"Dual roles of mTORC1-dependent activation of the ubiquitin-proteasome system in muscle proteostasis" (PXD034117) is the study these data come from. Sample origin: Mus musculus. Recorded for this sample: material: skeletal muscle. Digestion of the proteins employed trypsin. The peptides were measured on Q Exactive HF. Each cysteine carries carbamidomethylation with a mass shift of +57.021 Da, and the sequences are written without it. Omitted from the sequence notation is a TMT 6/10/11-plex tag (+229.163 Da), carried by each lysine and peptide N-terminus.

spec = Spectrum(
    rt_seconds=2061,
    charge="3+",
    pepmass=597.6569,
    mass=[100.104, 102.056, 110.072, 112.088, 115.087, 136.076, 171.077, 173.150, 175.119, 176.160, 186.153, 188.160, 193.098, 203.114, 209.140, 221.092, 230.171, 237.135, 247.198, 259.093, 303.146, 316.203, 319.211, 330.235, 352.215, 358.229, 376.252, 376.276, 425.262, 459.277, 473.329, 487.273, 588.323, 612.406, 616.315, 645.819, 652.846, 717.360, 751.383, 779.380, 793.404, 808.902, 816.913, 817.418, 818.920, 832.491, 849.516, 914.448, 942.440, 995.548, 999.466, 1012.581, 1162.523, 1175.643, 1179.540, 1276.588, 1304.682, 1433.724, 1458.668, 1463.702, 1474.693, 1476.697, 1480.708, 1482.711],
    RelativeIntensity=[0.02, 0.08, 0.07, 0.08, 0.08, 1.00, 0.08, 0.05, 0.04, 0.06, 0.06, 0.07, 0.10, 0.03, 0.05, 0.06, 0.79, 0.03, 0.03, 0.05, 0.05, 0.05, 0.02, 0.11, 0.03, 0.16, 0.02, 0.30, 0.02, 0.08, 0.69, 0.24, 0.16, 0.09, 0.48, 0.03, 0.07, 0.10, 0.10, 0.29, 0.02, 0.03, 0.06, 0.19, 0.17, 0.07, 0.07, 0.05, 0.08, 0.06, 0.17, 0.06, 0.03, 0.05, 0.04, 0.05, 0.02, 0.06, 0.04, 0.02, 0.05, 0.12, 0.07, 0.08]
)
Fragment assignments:
- y1, 376.276
- y2, 473.329
- y5, 849.516
- y5++, 425.262
- y6, 1012.581
- y7, 1175.643
- y7++, 588.323
- y8, 1304.682
- y8++, 652.846
- y9, 1433.724
- y9++, 717.360
- b1, 358.229
- b2, 487.273
- b3, 616.315
- b4, 779.380
- b5, 942.440
- b6, 999.466
- b7, 1162.523
- y3-NH3, 612.406
- y5-NH3, 832.491
- y6-NH3, 995.548
- a1, 330.235
- a2, 459.277
- a4, 751.383
- a5, 914.448
- int(YG-CO), 193.098
- int(YG), 221.092
- int(EE), 259.093
- Imm-E, 102.056
- Imm-R-NH3, 112.088
- Imm-Y, 136.076
- intact tag, 230.171
Candidates: {"QEEYYGYRPK": 0.99}
Modified residues: only the fixed ones; Molecular formula: C77[13C]8H125N17[15N]2O23; Precursor error: +4.7 ppm; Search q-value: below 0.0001; Order not fixed by the main ion series: none